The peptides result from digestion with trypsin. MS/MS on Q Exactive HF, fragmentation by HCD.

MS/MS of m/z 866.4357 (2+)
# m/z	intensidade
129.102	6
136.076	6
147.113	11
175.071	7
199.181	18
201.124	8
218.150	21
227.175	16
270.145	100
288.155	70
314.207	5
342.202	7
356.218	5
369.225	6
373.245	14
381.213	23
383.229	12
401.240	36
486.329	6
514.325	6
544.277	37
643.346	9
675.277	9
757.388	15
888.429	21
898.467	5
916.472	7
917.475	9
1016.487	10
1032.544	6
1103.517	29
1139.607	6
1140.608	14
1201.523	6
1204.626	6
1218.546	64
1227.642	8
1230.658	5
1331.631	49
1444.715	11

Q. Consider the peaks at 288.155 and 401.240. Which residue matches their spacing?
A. The separation is 113.085, consistent with leucine or isoleucine (L/I) at residue mass 113.084.

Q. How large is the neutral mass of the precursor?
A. Mass (neutral) 1730.857 Da, computed as (m/z − 1.00728) × 2.

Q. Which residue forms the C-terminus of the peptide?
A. K, that is, lysine.

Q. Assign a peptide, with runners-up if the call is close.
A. SSLLLDSQMNVYYAK, probability 0.99

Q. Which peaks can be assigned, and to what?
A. y1 +K 147.113, y2 +A 218.150, y3 +Y 381.213, y4 +Y 544.277, y5 +V 643.346, y6 +N 757.388, y7 +M 888.429, y8 +Q 1016.487, y9 +S 1103.517, y10 +D 1218.546, y11 +L 1331.631, y12 +L 1444.715, b2 +SS 175.071, b3 +L 288.155, b4 +L 401.240, b5 +L 514.325, y1-H2O 129.102, y2-NH3 201.124, y10-NH3 1201.523, b3-H2O 270.145, b4-H2O 383.229, a4 373.245, a5 486.329, internal LL-CO 199.181, internal LL 227.175, internal SLL 314.207, internal LLD 342.202, imm Y 136.076

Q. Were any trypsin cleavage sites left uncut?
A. No missed cleavages.

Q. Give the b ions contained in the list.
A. b2, b3, b4 and b5.

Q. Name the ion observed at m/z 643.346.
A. m/z 643.346 represents y5, namely the last 5 residues (VYYAK), charge 1+.

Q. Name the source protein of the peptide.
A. Slr0708 protein (slr0708, Q55972), residues 50 to 64.